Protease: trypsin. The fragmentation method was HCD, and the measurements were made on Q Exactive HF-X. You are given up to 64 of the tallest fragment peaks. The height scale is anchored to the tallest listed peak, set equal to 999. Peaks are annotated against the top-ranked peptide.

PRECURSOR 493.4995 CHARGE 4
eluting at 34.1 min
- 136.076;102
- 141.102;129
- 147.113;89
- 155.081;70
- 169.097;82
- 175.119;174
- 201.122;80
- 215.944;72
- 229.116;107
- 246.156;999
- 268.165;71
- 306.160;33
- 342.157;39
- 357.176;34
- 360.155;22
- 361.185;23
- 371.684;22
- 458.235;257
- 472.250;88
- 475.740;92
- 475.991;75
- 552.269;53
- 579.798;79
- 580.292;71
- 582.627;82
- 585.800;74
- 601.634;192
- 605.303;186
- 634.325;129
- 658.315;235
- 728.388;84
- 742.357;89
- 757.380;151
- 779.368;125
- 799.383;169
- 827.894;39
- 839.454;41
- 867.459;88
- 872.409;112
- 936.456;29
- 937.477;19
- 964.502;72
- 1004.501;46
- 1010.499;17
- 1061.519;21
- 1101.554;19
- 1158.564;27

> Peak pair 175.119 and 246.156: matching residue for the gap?
gap=71.037; residue=alanine (A); residue mass=71.037

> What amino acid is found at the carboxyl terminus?
Arginine [R].

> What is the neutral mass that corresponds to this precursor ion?
1969.969 Da, i.e. (m/z − 1.00728) × 4.

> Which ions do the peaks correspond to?
y1 +R at 175.119, y2 +A at 246.156, y3 +D at 361.185, y4 +P at 458.235, y5 +F at 605.303, y6 +H at 742.357, y6 2+ at 371.684, y7 +G at 799.383, y16 3+ at 582.627, y17 3+ +G at 601.634, y18 4+ +P at 475.740, b2 +AP at 169.097, b15 2+ at 757.380, a2 at 141.102, int. PG at 155.081, int. LS at 201.122, int. GHF at 342.157, int. FPD at 360.155, y18 4+ isotope at 475.991

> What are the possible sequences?
APGPRPLSAGMHGHFPDAR
Confidence: 0.99